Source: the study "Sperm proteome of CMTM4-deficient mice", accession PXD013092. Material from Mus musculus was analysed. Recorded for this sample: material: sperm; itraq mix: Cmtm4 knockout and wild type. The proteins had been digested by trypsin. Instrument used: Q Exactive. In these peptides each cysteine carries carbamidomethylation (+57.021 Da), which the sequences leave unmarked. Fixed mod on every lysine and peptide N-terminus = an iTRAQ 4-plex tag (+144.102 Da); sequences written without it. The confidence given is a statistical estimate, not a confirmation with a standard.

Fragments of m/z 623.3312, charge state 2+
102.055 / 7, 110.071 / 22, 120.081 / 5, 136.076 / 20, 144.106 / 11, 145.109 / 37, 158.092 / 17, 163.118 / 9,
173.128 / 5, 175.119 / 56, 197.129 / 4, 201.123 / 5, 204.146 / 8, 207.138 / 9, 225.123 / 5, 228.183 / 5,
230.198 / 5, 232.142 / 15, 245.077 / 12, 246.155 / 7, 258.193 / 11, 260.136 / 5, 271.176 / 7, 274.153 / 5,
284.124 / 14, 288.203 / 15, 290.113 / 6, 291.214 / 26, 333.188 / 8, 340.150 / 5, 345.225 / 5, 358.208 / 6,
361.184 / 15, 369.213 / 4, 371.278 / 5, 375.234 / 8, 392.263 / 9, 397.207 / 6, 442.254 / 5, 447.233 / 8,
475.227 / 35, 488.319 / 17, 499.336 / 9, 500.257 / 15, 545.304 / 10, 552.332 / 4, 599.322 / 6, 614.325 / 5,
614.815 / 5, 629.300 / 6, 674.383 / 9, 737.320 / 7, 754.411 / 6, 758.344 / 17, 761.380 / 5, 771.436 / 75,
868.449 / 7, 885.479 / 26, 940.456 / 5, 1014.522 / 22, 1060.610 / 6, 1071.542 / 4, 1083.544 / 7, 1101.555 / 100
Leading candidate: SENPGEISLR
Match probability: 99%
PTMs: only the fixed ones
Chemical formula: C49[13C]3H88N15[15N]O19
Monoisotopic mass: 1244.6483 Da
Intensity explained: 56%
Source protein: Sorting nexin-18 (Snx18, Q91ZR2)
Neutral mass: 1244.648 Da
Assignments:
102.055 / 7 <immonium E>, 110.071 / 22 <n/a>, 120.081 / 5 <n/a>, 136.076 / 20 <n/a>, 144.106 / 11 <n/a>, 145.109 / 37 <cleaved tag>, 158.092 / 17 <y1-NH3>, 163.118 / 9 <n/a>,
173.128 / 5 <IS-CO internal>, 175.119 / 56 <y1>, 197.129 / 4 <n/a>, 201.123 / 5 <IS internal>, 204.146 / 8 <a1>, 207.138 / 9 <n/a>, 225.123 / 5 <n/a>, 228.183 / 5 <n/a>,
230.198 / 5 <n/a>, 232.142 / 15 <b1>, 245.077 / 12 <n/a>, 246.155 / 7 <n/a>, 258.193 / 11 <n/a>, 260.136 / 5 <n/a>, 271.176 / 7 <y2-NH3>, 274.153 / 5 <n/a>,
284.124 / 14 <PGE internal>, 288.203 / 15 <y2>, 290.113 / 6 <n/a>, 291.214 / 26 <n/a>, 333.188 / 8 <a2>, 340.150 / 5 <n/a>, 345.225 / 5 <n/a>, 358.208 / 6 <y3-NH3>,
361.184 / 15 <b2>, 369.213 / 4 <n/a>, 371.278 / 5 <n/a>, 375.234 / 8 <y3>, 392.263 / 9 <n/a>, 397.207 / 6 <PGEI internal>, 442.254 / 5 <n/a>, 447.233 / 8 <a3>,
475.227 / 35 <b3>, 488.319 / 17 <y4>, 499.336 / 9 <n/a>, 500.257 / 15 <n/a>, 545.304 / 10 <n/a>, 552.332 / 4 <n/a>, 599.322 / 6 <n/a>, 614.325 / 5 <parent-H2O 2+>,
614.815 / 5 <parent-NH3 2+>, 629.300 / 6 <b5>, 674.383 / 9 <y6>, 737.320 / 7 <n/a>, 754.411 / 6 <y7-NH3>, 758.344 / 17 <b6>, 761.380 / 5 <n/a>, 771.436 / 75 <y7>,
868.449 / 7 <y8-NH3>, 885.479 / 26 <y8>, 940.456 / 5 <b8-H2O>, 1014.522 / 22 <y9>, 1060.610 / 6 <n/a>, 1071.542 / 4 <b9>, 1083.544 / 7 <n/a>, 1101.555 / 100 <n/a>